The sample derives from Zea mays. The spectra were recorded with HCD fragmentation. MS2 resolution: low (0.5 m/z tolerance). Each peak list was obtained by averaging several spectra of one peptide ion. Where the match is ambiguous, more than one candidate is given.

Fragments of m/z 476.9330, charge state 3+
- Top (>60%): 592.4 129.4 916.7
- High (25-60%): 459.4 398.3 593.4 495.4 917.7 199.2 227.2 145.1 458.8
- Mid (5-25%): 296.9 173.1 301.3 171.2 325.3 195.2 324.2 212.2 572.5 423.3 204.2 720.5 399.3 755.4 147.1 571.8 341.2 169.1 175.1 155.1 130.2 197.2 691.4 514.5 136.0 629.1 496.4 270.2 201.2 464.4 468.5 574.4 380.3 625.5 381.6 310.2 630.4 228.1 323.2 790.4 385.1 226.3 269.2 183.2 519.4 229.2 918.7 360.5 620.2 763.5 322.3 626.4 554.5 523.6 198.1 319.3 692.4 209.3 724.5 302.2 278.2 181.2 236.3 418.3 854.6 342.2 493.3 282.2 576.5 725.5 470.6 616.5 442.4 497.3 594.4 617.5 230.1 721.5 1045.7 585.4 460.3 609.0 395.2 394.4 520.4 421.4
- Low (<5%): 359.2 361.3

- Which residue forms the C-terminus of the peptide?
  The residue is lysine (K).

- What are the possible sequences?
  1. ATNPEPVKPPPPGK 99%

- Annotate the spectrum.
  a2 145.1, y1 147.1, b2-H2O 155.1, b2 173.1, y2 204.2, b3-H2O 269.2, b3-NH3 270.2, y3 301.3, y4-H2O 380.3, y4 398.3, y4 13C 399.3, y9²⁺ or b9-H2O²⁺ 458.8, y5 495.4, y5 13C 496.4, y10-H2O²⁺ 514.5, y10²⁺ 523.6, y11²⁺ 571.8, y6-H2O 574.4, y6 592.4, y6 13C 593.4, y12²⁺ 629.1, b7-H2O 691.4, b7-H2O 13C 692.4, y7 720.5, y7 13C 721.5, y9 916.7, y9 13C 917.7, y10 1045.7